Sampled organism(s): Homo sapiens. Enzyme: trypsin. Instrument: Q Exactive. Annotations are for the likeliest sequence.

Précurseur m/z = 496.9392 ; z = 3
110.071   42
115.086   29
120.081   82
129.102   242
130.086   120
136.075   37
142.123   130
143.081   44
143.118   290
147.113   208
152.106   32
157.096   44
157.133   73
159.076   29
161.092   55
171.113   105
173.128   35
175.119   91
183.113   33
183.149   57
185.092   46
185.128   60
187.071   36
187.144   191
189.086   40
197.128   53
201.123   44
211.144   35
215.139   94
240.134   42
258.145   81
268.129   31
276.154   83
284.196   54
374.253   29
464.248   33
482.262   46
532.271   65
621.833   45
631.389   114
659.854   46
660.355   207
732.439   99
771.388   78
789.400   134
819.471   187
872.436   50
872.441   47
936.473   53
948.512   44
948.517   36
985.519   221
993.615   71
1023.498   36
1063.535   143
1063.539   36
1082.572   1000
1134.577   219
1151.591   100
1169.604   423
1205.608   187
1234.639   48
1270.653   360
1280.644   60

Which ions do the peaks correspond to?
ion	m/z
y1	175.119
y3	374.253
y6	631.389
y7	732.439
y8	819.471
y9	948.512
y10	1063.539
y10^2	532.271
y11	1134.577
y12	1205.608
y13^2	659.854
b2	171.113
b3	284.196
a2	143.118
int(GSI-18)	240.134
int(GSI)	258.145

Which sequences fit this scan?
GILAADESTGSIAKR (99%)

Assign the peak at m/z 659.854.
m/z 659.854 is labelled y13^2, which refers to the last 13 residues (LAADESTGSIAKR), charge 2+.

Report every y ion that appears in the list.
y1, y3, y6, y7, y8, y9, y10, y11, y12 and y13.

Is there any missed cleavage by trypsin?
Yes, 1: after K14.

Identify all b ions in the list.
b2 and b3.